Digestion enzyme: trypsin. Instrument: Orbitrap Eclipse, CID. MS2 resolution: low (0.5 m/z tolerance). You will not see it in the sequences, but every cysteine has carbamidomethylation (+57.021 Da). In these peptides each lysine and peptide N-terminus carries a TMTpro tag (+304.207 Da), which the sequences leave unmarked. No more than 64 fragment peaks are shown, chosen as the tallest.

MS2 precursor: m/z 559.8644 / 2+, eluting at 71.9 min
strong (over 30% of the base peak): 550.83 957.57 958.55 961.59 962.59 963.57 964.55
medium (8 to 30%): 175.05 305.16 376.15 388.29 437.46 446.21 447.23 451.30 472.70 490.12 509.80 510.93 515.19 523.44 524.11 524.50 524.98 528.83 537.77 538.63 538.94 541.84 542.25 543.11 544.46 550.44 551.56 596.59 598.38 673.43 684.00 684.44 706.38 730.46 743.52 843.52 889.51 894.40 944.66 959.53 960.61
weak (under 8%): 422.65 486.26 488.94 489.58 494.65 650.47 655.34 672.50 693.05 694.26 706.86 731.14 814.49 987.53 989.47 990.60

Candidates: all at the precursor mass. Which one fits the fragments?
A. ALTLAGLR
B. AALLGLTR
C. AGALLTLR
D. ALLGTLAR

B, that is, AALLGLTR. b and y ion matches: 5 for A, 10 for B, 5 for C and 5 for D.

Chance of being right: 99%
Fragment assignments:
ion	m/z
parent-H2O²⁺	550.83
b6	843.52
y7	743.52
b3-H2O or y5-NH3	542.25
b4	673.43
b7	944.66
b5	730.46
b2	447.23
b1	376.15
y4	446.21
y1	175.05
y6	672.50